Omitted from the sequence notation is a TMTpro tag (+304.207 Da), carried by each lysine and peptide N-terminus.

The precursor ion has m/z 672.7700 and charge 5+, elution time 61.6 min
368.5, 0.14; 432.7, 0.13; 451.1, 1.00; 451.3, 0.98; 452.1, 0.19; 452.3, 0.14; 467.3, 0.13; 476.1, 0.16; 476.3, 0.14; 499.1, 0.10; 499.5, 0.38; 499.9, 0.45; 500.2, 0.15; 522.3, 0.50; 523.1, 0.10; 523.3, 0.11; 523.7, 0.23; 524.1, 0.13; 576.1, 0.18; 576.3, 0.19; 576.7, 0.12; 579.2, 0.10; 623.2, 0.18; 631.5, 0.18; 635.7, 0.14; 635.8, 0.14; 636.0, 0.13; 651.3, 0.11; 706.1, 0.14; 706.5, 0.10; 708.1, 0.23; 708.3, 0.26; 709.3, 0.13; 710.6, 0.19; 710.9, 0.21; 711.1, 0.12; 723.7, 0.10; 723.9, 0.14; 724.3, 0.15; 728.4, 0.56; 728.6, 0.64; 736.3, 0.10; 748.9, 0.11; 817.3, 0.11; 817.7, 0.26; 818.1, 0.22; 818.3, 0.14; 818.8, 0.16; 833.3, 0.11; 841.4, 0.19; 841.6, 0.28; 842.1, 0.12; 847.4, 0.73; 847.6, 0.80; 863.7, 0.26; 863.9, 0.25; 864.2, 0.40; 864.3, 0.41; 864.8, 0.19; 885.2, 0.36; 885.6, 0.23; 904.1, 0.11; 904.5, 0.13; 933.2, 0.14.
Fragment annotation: y1 +K at 451.1, y2 +Q at 579.2, y13²⁺ at 817.3, b2 +NG at 476.1, b3 +F at 623.2, b4 +I at 736.3, b5 +Q at 864.3
ID: NGFIQSLKDDPSQSAN[+0.9840]VLGEAQK
ID confidence: very low, 20%
Also possible: NGFIQSLKDDPSQSANVLGEAQ[+0.9840]K [very low, 10%]; NGFIQSLKDDPSQ[+0.9840]SANVLGEAQK [very low, 10%]
These differ only in where the modification sits.
Neutral mass: 3358.814 Da

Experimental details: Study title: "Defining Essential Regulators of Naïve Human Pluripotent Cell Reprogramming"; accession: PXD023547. The biological source of the sample is Homo sapiens. Sample details: material: pluripotent stem cell chromatin; extract: anti-PCGF3+5 chromatin immunoprecipitation (RIME). Peptides were generated by digestion with trypsin. Recorded with CID fragmentation (instrument: Orbitrap Fusion Lumos). The fragment scans are low resolution (about ±0.5 m/z).